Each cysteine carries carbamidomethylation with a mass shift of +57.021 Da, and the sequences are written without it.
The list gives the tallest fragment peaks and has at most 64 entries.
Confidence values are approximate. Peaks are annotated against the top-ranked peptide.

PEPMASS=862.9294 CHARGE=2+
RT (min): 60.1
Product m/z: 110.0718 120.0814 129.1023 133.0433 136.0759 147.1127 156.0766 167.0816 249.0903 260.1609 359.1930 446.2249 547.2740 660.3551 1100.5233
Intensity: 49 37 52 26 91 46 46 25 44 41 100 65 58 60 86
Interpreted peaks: 129.1023 = y1-H2O, 147.1127 = y1, 249.0903 = b2, 359.1930 = y3, 446.2249 = y4, 547.2740 = y5, 660.3551 = y6
Best hit: M(ox)TM(ox)DSAGLLLLTSPDK
Assignment confidence: 90%
Also possible: nothing close
Chemical formula: C72H125N17O27S2 | Calculated mass: 1723.8372 Da | Error: +4.1 ppm | Matched intensity: 52% | Cleavages seen: 6 of 15 | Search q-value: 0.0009 | Protein: Inter-alpha-trypsin inhibitor heavy chain 4 (ITIH4, A0A3Q2H3F6) | Location: 881-896 | Species: Equus caballus | Measured neutral mass: 1723.844 Da

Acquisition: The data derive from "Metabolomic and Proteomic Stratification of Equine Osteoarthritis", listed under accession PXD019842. Sampled organism(s): Equus caballus. Conditions of this sample: material: synovial fluid; extract: ProteoMiner depleted. The enzyme used for digestion was trypsin. Instrument | Q Exactive.